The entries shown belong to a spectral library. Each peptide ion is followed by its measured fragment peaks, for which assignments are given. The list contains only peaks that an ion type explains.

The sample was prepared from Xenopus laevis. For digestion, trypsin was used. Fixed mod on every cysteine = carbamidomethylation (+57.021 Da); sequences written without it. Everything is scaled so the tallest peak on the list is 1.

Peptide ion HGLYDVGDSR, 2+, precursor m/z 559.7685
1. mass 110.072, height 0.50, annotation imm. H
2. mass 112.087, height 0.04, annotation imm. R-17
3. mass 136.077, height 0.06, annotation imm. Y
4. mass 175.115, height 0.06, annotation y1
5. mass 195.089, height 0.53, annotation b2
6. mass 245.123, height 0.10, annotation y2-17
7. mass 262.153, height 1.00, annotation y2
8. mass 272.127, height 0.06, annotation int. DVG
9. mass 290.163, height 0.36, annotation b3-18
10. mass 308.172, height 0.16, annotation b3
11. mass 449.205, height 0.04, annotation int. GLYD
12. mass 533.267, height 0.24, annotation y5
13. mass 568.260, height 0.06, annotation b5-18
14. mass 586.269, height 0.13, annotation b5
15. mass 631.271, height 0.04, annotation y6-17
16. mass 648.290, height 0.08, annotation y6
17. mass 667.333, height 0.05, annotation b6-18
18. mass 685.340, height 0.03, annotation b6
19. mass 811.362, height 0.04, annotation y7
20. mass 857.388, height 0.04, annotation b8
21. mass 924.459, height 0.20, annotation y8
22. mass 981.457, height 0.05, annotation y9
23. mass 1118.527, height 0.33, annotation parent
How sure: 0.99

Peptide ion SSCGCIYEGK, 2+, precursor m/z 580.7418
1. mass 84.084, height 0.18, annotation imm. K-17
2. mass 102.054, height 0.17, annotation imm. E
3. mass 129.102, height 0.24, annotation y1-18
4. mass 130.092, height 0.08, annotation y1-17
5. mass 133.042, height 0.56, annotation imm. C(cam)
6. mass 136.076, height 0.18, annotation imm. Y
7. mass 147.079, height 0.27, annotation a2
8. mass 175.067, height 0.13, annotation b2
9. mass 186.124, height 0.15, annotation y2-18
10. mass 187.109, height 0.06, annotation y2-17
11. mass 204.135, height 0.91, annotation y2
12. mass 315.173, height 0.41, annotation y3-18
13. mass 317.091, height 0.25, annotation b3-18
14. mass 333.183, height 0.45, annotation y3
15. mass 335.104, height 0.06, annotation b3
16. mass 350.139, height 0.07, annotation int. YEG
17. mass 374.107, height 0.08, annotation b4-18
18. mass 378.094, height 0.50, annotation int. CGC
19. mass 437.189, height 0.06, annotation int. CIY
20. mass 463.216, height 0.06, annotation int. IYEG
21. mass 491.172, height 0.09, annotation int. CGCI
22. mass 493.713, height 0.09, annotation y8^2
23. mass 494.212, height 0.15, annotation int. GCIY
24. mass 496.249, height 0.84, annotation y4
25. mass 609.327, height 0.14, annotation y5
26. mass 769.366, height 0.22, annotation y6
27. mass 826.388, height 1.00, annotation y7
28. mass 968.397, height 0.10, annotation y8-18
29. mass 986.392, height 0.22, annotation y8
How sure: 0.99

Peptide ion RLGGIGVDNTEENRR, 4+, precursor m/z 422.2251
1. mass 86.099, height 0.13, annotation imm. L/I
2. mass 102.058, height 0.01, annotation imm. E
3. mass 129.102, height 0.08, annotation int. GV-28
4. mass 157.097, height 0.03, annotation int. GV
5. mass 175.119, height 0.03, annotation y1
6. mass 272.130, height 0.01, annotation int. GVD
7. mass 327.224, height 0.03, annotation b3
8. mass 356.244, height 0.05, annotation a4
9. mass 367.217, height 0.01, annotation b4-17
10. mass 384.238, height 0.63, annotation b4
11. mass 385.217, height 0.03, annotation int. IGVD
12. mass 428.223, height 0.01, annotation y3-17
13. mass 469.331, height 0.14, annotation a5
14. mass 497.311, height 0.20, annotation b5
15. mass 508.238, height 0.04, annotation y8-18^2
16. mass 508.735, height 0.06, annotation y8-17^2
17. mass 526.357, height 0.04, annotation a6
18. mass 554.348, height 0.41, annotation b6
19. mass 557.284, height 0.03, annotation y4-17
20. mass 574.304, height 0.03, annotation y4
21. mass 625.420, height 0.02, annotation a7
22. mass 653.409, height 0.06, annotation b7
23. mass 703.346, height 0.01, annotation y5
24. mass 787.365, height 0.01, annotation y6-17
25. mass 804.410, height 0.04, annotation y6
26. mass 901.421, height 0.05, annotation y7-17
27. mass 918.451, height 0.24, annotation y7
28. mass 1016.448, height 0.02, annotation y8-17
29. mass 1033.473, height 0.01, annotation y8
30. mass 1132.558, height 0.18, annotation y9
31. mass 1171.566, height 0.04, annotation y10-18
32. mass 1189.572, height 1.00, annotation y10
33. mass 1302.655, height 0.01, annotation y11
How sure: 0.99